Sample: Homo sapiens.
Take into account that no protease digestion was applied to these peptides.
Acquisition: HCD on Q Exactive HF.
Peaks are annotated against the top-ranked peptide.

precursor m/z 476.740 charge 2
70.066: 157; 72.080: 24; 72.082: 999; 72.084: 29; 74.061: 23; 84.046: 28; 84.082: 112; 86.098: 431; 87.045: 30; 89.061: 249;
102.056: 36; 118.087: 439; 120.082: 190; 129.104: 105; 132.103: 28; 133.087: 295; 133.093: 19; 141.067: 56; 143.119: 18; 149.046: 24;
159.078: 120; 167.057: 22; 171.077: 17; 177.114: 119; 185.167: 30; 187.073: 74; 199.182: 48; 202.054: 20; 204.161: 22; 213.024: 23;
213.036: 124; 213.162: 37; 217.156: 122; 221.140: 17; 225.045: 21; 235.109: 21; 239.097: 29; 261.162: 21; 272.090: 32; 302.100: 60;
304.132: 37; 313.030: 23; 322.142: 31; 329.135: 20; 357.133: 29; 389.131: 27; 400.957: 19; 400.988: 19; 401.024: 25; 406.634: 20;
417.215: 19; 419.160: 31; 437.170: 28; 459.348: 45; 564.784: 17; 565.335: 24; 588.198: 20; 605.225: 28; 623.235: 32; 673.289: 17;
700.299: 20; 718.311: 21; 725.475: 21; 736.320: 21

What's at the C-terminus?
V, that is, valine.

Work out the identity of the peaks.
- 118.087: y1
- 217.156: y2
- 187.073: b2
- 302.100: b3
- 389.131: b4
- 623.235: b6
- 736.320: b7
- 605.225: b6-H2O
- 718.311: b7-H2O
- 159.078: a2
- 304.132: internal SSF-H2O
- 322.142: internal SSF
- 437.170: internal DSSF
- 72.080: Imm-V
- 84.046: Imm-E-H2O
- 86.098: Imm-L/I
- 102.056: Imm-E
- 120.082: Imm-F

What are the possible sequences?
  GEDSSFLVV (99%)